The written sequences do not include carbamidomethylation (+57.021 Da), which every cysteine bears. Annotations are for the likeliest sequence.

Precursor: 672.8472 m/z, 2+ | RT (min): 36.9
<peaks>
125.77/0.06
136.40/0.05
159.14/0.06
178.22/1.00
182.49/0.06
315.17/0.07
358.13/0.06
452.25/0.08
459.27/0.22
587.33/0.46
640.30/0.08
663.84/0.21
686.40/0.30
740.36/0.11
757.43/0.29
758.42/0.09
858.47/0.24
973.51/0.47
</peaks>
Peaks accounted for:
- y9, 973.51
- y5, 587.33
- y6, 686.40
- y7, 757.43
- y8, 858.47
- y4, 459.27
- parent-H2O++, 663.84
- b6-H2O, 740.36
Top hit: EK[GG]DTAVQGNIR
Confidence: confident, 99%
PTMs: a diglycine remnant of ubiquitin on K2
Monoisotopic mass: 1343.6793 Da
Error: +0.4 ppm
Source protein: Peflin (PEF1, Q9UBV8)
Protein positions: 259-269
Residues whose order the peaks leave open: E1-K2, G8-R11

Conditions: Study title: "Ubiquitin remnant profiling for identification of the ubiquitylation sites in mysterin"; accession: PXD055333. Origin (species): Homo sapiens. Proteolysis was carried out with trypsin. Fragmentation was carried out by HCD, with Orbitrap Fusion Lumos as the instrument.